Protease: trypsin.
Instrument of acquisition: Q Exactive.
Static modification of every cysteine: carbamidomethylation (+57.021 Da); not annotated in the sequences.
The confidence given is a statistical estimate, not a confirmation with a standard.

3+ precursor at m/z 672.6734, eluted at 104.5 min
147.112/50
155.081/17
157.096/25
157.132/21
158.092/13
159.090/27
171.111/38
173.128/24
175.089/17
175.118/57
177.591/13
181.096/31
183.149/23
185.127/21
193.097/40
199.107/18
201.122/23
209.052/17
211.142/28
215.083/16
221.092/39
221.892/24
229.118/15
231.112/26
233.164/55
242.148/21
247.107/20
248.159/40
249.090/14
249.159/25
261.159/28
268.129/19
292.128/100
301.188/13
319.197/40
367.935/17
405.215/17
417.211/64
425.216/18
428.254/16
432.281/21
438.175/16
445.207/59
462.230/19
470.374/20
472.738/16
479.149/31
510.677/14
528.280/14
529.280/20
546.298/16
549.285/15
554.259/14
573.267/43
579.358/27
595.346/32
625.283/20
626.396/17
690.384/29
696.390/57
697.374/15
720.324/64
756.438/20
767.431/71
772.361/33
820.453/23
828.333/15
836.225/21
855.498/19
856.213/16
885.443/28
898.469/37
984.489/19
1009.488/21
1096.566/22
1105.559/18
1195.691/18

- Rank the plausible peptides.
  [Gln->pyro-Glu]-QGLYQFISPTMATYLATK, firm, 99%

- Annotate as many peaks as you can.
  147.112 y1+, 248.159 y2+, 301.188 y3-H2O+, 319.197 y3+, 405.215 internal-LYQ, 417.211 a4+, 432.281 y4+, 445.207 b4+, 573.267 b5+, 595.346 y5+, 696.390 y6+, 767.431 y7+, 898.469 y8+, 1096.566 y10+